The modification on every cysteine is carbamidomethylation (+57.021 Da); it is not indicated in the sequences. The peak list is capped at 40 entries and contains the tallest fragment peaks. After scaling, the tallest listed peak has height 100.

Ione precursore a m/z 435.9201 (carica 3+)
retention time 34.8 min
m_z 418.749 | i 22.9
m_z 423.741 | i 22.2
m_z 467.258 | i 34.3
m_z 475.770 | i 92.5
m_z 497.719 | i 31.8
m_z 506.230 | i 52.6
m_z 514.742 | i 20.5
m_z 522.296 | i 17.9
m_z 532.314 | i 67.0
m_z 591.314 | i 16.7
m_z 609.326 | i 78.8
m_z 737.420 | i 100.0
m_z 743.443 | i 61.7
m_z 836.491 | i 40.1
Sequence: EIINVKSFIDK
P(correct): 99%
Competing matches: -
Precursor mass error: +3.4 ppm
Bonds covered: 6 of 10
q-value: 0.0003
Measured neutral mass: 1304.738 Da
Marked peaks: y7++ 418.749, y8-NH3++ 467.258, y8++ 475.770, y4+ 522.296, y9++ 532.314, y5-H2O+ 591.314, y5+ 609.326, y6+ 737.420, y7+ 836.491

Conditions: The specimen is from Arabidopsis thaliana. Sample details: strain: Col-0; time: 2.5 weeks growth; medium: soil, 16 hour photoperiod. The digesting enzyme was trypsin. Spectrometer: Q Exactive.